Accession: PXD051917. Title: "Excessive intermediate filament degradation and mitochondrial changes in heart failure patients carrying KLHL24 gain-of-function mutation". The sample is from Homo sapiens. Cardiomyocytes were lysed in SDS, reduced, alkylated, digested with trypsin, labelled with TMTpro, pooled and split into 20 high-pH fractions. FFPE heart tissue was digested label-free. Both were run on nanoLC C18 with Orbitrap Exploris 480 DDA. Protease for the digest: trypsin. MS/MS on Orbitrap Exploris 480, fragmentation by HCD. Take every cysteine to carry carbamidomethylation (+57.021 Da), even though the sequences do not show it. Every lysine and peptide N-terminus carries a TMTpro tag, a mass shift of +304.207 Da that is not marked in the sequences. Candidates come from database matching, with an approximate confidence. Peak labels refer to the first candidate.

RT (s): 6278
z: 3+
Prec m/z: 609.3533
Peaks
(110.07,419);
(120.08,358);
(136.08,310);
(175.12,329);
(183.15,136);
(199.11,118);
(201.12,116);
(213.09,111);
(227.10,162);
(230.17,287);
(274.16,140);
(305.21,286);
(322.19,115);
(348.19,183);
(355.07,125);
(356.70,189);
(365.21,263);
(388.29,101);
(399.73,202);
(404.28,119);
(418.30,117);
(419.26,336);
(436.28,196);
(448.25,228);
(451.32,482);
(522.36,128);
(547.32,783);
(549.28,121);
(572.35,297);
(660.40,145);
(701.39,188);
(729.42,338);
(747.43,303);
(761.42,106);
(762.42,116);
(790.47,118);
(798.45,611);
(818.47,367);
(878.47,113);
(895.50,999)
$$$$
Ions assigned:
mz,ion
175.12,y1
199.11,int(PE-CO)
201.12,int(LS)
227.10,int(PE)
305.21,cleaved tag
399.73,y7++
419.26,b1
448.25,y8++
547.32,b2
572.35,y5
660.40,b3
701.39,y6
729.42,b4-H2O
747.43,b4
790.47,a5
798.45,y7
818.47,b5
878.47,y8-NH3
895.50,y8
Putative peptide: NQLSALPPELGNLR (very high)
Chemical formula: C74[13C]7H137N21[15N]2O24 | Precursor mass error: -0.1 ppm | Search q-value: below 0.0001 | Source protein: Protein scribble homolog (SCRIB, Q14160) | Stretches of unproven order: L10-L13